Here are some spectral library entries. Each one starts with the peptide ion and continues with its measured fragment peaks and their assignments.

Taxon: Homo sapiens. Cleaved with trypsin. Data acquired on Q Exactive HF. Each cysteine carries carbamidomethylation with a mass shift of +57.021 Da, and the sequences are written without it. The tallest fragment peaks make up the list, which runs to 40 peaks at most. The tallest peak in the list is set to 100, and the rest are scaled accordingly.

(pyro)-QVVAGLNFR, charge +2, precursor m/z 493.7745
72.081	96	immonium V
86.097	6	immonium L/I
120.081	1	immonium F
129.066	3	int(AG)
143.118	14	int(VA-CO)
158.092	1	y1-NH3
171.113	12	int(VA)
175.119	9	y1
183.113	13	a2
211.108	6	b2
228.134	4	int(LN)
234.124	2	?
282.181	19	a3
285.155	1	int(GLN)
305.162	1	y2-NH3
310.175	53	b3
322.188	8	y2
353.218	2	a4
381.214	14	b4
402.180	1	?
410.240	4	a5
419.203	5	y3-NH3
436.229	34	y3
438.234	9	b5
549.313	16	y4
572.291	1	?
589.310	3	y5-NH3
606.335	100	y5
608.333	2	?
660.347	3	y6-NH3
677.372	69	y6
679.370	1	?
776.438	5	y7
Conf.: 0.99

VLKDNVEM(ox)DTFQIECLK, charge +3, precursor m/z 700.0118
147.113	8	y1
160.042	8	?
173.128	7	?
175.119	12	?
178.053	100	?
185.165	19	a2
201.123	10	?
204.134	7	?
210.025	37	?
213.159	6	b2
216.097	6	?
251.102	37	?
260.195	6	y2
262.056	20	?
276.166	6	?
279.097	42	?
302.448	7	?
378.164	7	?
420.226	14	y3
455.078	21	?
456.067	7	?
473.092	11	?
531.258	8	y4-H2O
549.269	21	y4
661.353	16	?
662.356	31	y5
664.336	6	?
669.390	7	b6
773.390	14	y6-NH3
774.374	7	?
790.412	21	y6
791.404	8	?
808.420	33	?
918.454	21	?
936.464	17	?
937.477	30	y7
1023.511	45	?
1034.476	7	?
1038.524	6	y8
1122.578	8	?
Conf.: 0.99

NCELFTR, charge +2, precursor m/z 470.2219
70.066	13	?
72.082	24	?
84.045	11	immonium E-H2O
84.081	34	?
86.097	68	immonium L/I
87.056	21	a1
88.040	37	?
102.055	18	immonium E
110.072	14	?
115.051	10	?
120.081	38	immonium F
129.103	44	?
130.087	21	?
132.077	59	?
136.076	12	?
141.066	35	?
147.113	40	?
159.077	61	?
175.120	24	y1
185.164	10	?
187.072	47	?
247.085	9	a2
258.053	7	b2-NH3
260.196	20	?
275.081	32	b2
276.167	35	y2
279.062	6	?
296.088	6	?
302.152	8	?
328.060	18	?
361.245	12	?
404.123	13	b3
423.236	62	y3
504.278	10	?
508.312	16	?
536.320	100	y4
579.352	71	?
647.352	12	y5-H2O
665.362	55	y5
835.379	10	?
Conf.: 0.99

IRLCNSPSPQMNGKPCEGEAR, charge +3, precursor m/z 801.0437
186.124	3	int(GK)
226.118	9	int(PQ)
245.128	3	?
246.154	14	y2
253.166	4	b2-NH3
302.495	6	?
334.186	4	?
432.217	4	y4
578.306	12	?
656.312	8	int(PQMNGK)
657.343	4	b5
678.802	15	?
681.329	4	?
737.328	4	y13++
744.376	16	b6
746.402	4	?
746.907	8	?
795.376	3	precursor-NH3+++
795.700	4	?
796.369	3	?
818.345	100	y7
900.469	4	a8
910.444	8	b8-H2O
928.470	36	b8
1003.458	14	y9
1023.422	36	?
1025.419	4	?
1046.461	4	?
1100.473	3	y10-NH3
1117.502	11	y10
1153.576	15	b10
1160.471	3	?
1231.533	4	y11-NH3
1242.540	13	?
1248.541	8	y11
1284.606	8	b11
1356.597	4	?
1398.647	4	b12
1455.655	7	b13
1456.675	7	?
Conf.: 0.99

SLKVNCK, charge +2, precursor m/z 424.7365
60.045	2	a1
84.081	14	immonium K-NH3
86.097	9	immonium L/I
87.056	2	immonium N
101.107	2	immonium K
129.102	71	y1-H2O
130.087	2	y1-NH3
133.043	2	immonium C(cam)
147.113	6	y1
173.129	100	a2
201.123	14	b2
242.187	2	int(LK)
275.082	3	int(NC)
307.144	10	y2
316.165	6	y5-NH3++
324.679	17	y5++
342.213	1	int(KVN)
381.219	5	y6++
404.159	4	y3-NH3
421.187	17	y3
428.286	6	b4
503.228	1	y4-NH3
520.255	37	y4
630.336	1	?
648.351	21	y5
Conf.: 0.99

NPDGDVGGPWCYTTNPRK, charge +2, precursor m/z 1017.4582
168.065	11	?
175.118	10	?
178.053	28	?
186.076	8	?
204.086	35	?
212.101	8	b2
251.150	8	?
292.092	12	?
309.117	8	b3-H2O
366.139	12	b4-H2O
385.131	21	int(PDGD)
400.267	42	y3
481.170	8	b5-H2O
482.150	9	b5-NH3
499.174	31	b5
598.243	29	b6
615.353	9	y5
712.285	10	b8
716.403	11	y6
770.935	19	?
805.482	29	?
854.398	23	y15++
879.459	9	y7
960.431	21	y17++
1008.475	13	?
1008.951	34	precursor-NH3++
1039.493	21	y8
1063.538	22	?
1083.552	37	?
1084.531	8	?
1226.539	20	?
1227.542	21	?
1322.625	46	y10
1323.610	25	?
1379.656	42	y11
1436.656	100	y12
1438.655	13	?
1535.726	20	y13
1707.782	28	y15
1708.812	10	?
Conf.: 0.99